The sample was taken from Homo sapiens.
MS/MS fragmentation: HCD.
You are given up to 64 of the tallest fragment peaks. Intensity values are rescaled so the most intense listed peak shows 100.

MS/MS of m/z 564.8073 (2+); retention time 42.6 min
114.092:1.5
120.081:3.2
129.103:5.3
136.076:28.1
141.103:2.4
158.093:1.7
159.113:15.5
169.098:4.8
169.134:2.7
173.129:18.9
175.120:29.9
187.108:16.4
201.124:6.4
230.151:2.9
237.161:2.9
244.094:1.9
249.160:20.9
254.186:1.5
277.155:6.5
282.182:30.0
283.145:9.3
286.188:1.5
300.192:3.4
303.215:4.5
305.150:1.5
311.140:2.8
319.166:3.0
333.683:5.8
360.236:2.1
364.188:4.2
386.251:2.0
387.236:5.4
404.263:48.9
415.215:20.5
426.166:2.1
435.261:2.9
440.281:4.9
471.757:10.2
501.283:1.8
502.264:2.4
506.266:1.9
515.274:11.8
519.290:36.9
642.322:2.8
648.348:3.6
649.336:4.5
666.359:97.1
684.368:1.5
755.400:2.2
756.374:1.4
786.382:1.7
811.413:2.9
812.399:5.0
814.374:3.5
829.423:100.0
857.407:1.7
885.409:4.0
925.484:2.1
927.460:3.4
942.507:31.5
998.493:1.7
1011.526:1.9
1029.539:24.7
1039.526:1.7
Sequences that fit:
- VSLYFDTKR, 0.99
Error: +2.2 ppm | Intensity explained: 92% | From protein: 26S proteasome non-ATPase regulatory subunit 11 (PSMD11, O00231) | Position in protein: 134-142
Labelled peaks: 175.12 y1, 303.22 y2, 404.26 y3, 519.29 y4, 666.36 y5, 333.68 y5(2+), 829.42 y6, 415.22 y6(2+), 942.51 y7, 471.76 y7(2+), 1029.54 y8, 515.27 y8(2+), 187.11 b2, 300.19 b3, 158.09 y1-NH3, 286.19 y2-NH3, 386.25 y3-H2O, 387.24 y3-NH3, 501.28 y4-H2O, 502.26 y4-NH3, 648.35 y5-H2O, 649.34 y5-NH3, 811.41 y6-H2O, 812.40 y6-NH3, 925.48 y7-NH3, 1011.53 y8-H2O, 506.27 y8-H2O(2+), 169.10 b2-H2O, 282.18 b3-H2O, 159.11 a2, 173.13 SL-CO internal, 201.12 SL internal, 230.15 TK internal, 249.16 LY-CO internal, 277.16 LY internal, 283.15 YF-CO internal, 311.14 YF internal, 364.19 SLY internal, 426.17 YFD internal, 120.08 immonium F, 136.08 immonium Y